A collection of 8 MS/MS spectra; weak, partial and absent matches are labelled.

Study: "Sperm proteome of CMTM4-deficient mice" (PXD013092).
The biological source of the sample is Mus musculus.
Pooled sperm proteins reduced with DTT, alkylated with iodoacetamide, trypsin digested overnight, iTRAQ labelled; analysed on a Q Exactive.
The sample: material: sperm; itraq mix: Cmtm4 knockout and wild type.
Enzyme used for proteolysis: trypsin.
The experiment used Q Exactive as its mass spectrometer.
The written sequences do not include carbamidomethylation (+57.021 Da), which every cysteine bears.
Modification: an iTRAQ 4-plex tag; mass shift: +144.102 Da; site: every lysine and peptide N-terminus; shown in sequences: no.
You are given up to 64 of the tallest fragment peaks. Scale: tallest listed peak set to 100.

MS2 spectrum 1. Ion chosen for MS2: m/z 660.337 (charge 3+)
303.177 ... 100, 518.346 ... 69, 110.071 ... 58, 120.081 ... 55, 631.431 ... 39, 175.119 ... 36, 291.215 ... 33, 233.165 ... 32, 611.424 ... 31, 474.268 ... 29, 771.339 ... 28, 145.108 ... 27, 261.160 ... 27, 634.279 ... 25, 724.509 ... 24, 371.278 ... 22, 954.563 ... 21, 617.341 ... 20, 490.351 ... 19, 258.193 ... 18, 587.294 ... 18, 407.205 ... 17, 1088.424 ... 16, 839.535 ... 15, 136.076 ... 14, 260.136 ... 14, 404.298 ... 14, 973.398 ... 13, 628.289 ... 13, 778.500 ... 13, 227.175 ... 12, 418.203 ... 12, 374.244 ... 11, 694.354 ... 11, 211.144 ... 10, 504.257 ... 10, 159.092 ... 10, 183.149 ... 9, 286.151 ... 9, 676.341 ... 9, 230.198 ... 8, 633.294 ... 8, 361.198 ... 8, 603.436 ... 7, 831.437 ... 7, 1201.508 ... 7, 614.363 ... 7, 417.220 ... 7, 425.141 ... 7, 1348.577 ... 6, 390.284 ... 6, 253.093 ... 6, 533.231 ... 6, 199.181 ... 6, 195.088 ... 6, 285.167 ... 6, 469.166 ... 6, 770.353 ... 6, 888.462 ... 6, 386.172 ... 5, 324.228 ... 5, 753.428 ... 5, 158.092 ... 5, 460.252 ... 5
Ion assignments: nothing assigned
Proposed peptide: unknown
Measured neutral mass: 1977.989 Da

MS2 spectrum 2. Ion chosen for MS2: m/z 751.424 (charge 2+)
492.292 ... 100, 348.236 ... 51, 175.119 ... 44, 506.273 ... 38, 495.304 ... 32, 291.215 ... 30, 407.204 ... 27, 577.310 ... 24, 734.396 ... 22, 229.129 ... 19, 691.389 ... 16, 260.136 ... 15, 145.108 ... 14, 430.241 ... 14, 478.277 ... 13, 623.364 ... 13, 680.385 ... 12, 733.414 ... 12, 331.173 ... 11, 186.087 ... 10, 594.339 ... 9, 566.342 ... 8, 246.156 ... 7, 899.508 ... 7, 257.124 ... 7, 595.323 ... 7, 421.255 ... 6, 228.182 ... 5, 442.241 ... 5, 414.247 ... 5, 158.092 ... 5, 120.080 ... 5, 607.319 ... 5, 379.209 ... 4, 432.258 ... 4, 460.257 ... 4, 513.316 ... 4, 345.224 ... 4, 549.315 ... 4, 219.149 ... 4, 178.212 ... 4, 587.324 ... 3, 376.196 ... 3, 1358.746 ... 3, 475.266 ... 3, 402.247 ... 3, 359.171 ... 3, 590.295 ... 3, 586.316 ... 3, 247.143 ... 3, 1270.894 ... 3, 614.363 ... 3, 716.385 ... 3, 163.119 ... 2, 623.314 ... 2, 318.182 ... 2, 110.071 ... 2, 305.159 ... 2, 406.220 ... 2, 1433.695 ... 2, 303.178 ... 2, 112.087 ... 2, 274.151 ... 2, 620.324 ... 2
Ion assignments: nothing assigned
Proposed peptide: unassigned
Measured neutral mass: 1500.833 Da

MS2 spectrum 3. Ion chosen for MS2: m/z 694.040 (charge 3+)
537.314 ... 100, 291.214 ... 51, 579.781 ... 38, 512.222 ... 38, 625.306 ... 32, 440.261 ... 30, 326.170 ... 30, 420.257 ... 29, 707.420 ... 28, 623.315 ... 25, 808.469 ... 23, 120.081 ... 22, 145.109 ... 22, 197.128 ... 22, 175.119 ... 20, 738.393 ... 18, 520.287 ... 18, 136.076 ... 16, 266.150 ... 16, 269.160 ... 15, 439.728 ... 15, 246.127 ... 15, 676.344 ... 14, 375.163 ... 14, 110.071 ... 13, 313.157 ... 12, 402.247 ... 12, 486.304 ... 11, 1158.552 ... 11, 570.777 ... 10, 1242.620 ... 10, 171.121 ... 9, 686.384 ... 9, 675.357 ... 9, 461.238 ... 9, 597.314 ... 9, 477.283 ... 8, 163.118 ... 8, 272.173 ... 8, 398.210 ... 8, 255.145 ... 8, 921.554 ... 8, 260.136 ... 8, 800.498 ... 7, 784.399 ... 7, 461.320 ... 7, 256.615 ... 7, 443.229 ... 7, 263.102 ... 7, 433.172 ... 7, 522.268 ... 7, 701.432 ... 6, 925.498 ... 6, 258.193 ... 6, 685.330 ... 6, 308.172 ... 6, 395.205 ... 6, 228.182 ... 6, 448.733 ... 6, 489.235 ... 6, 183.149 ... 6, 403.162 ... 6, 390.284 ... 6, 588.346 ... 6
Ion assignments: nothing assigned
Proposed peptide: unknown
Measured neutral mass: 2079.098 Da

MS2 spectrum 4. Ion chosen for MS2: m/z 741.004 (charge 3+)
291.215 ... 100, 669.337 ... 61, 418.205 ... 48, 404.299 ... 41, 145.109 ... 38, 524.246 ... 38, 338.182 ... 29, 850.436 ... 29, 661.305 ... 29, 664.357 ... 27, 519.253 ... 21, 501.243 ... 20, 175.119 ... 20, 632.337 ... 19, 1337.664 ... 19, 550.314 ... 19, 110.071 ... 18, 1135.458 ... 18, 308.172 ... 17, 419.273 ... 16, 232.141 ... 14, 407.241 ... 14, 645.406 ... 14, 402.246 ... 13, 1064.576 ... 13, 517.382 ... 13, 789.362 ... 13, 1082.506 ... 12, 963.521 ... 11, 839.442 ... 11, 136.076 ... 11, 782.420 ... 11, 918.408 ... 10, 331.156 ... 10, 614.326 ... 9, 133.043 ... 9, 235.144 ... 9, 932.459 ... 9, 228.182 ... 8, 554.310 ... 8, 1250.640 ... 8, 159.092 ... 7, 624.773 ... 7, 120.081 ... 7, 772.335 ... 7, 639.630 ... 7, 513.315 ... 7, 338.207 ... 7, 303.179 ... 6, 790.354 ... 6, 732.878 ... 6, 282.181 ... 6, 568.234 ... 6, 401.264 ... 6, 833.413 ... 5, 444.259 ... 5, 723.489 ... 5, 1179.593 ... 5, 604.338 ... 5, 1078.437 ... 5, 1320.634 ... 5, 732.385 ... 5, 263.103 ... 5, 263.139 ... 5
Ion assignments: nothing assigned
Proposed peptide: no peptide assigned
Measured neutral mass: 2219.990 Da

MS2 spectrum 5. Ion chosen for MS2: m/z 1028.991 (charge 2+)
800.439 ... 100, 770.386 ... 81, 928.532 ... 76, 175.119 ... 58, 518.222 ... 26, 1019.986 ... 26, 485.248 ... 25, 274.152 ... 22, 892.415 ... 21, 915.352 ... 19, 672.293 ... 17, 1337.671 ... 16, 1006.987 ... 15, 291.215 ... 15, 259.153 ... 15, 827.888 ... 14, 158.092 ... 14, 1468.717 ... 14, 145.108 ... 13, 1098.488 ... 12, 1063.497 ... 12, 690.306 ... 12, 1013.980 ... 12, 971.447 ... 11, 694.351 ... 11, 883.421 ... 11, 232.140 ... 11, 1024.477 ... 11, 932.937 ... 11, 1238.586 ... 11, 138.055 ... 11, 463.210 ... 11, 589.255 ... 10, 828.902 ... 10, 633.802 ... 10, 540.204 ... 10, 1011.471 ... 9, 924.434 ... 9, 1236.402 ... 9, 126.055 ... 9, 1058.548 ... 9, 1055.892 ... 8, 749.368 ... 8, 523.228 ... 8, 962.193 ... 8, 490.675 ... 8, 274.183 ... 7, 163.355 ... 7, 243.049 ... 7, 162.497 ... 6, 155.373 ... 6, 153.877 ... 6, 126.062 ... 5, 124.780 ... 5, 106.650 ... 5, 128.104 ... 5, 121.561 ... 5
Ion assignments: nothing assigned
Proposed peptide: not identified
Measured neutral mass: 2055.967 Da

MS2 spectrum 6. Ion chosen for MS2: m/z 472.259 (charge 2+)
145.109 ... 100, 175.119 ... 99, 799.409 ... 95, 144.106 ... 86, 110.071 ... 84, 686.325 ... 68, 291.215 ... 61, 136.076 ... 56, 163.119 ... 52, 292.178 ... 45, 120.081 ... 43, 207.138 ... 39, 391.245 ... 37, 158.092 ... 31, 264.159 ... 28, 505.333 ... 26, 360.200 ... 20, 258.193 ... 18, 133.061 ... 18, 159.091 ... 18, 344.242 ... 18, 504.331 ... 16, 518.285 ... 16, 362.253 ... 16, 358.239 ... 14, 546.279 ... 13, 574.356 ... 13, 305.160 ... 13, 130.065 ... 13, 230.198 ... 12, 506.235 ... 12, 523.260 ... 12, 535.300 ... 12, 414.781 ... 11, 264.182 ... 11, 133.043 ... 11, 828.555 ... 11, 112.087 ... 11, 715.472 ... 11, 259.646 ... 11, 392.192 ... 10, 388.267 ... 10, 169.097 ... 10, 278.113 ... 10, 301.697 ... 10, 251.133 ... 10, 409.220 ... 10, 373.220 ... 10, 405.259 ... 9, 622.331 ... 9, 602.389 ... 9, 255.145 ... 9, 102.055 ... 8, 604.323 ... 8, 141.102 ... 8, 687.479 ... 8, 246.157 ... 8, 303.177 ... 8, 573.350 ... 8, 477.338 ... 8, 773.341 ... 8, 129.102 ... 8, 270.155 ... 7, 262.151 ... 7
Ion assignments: nothing assigned
Proposed peptide: not identified
Measured neutral mass: 942.503 Da

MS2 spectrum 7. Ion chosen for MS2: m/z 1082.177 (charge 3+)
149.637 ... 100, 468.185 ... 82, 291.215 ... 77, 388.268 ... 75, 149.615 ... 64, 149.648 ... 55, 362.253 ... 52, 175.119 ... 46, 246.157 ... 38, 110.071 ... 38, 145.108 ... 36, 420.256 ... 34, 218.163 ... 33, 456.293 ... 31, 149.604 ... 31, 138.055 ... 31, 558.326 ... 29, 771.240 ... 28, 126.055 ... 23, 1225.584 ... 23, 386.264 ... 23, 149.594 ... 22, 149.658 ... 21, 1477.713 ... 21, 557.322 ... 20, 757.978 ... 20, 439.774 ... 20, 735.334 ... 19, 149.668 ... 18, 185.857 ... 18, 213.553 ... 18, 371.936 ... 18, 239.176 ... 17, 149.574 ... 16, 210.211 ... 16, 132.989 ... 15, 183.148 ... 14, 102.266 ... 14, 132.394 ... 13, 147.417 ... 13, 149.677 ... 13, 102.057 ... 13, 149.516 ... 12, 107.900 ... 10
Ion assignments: nothing assigned
Proposed peptide: unassigned
Measured neutral mass: 3243.509 Da

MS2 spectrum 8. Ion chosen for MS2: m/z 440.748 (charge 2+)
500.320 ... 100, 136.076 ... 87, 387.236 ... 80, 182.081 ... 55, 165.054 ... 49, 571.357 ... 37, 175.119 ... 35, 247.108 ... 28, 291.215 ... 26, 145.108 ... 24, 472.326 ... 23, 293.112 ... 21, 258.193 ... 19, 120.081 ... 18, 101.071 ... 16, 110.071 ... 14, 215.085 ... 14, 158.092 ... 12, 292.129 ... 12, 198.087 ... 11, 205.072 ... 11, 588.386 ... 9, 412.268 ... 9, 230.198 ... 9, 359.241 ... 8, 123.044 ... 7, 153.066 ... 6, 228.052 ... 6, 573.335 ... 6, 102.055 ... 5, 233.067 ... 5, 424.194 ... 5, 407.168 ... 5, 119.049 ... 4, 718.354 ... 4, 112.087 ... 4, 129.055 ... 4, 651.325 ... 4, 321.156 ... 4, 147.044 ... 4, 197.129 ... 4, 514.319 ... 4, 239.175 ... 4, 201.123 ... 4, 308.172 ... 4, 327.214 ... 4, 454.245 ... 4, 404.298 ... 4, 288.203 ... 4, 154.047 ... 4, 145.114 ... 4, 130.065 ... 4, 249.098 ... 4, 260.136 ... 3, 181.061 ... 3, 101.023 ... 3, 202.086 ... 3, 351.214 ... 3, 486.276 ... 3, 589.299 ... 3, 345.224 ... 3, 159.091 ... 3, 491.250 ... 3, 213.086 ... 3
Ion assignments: nothing assigned
Proposed peptide: unknown
Measured neutral mass: 879.481 Da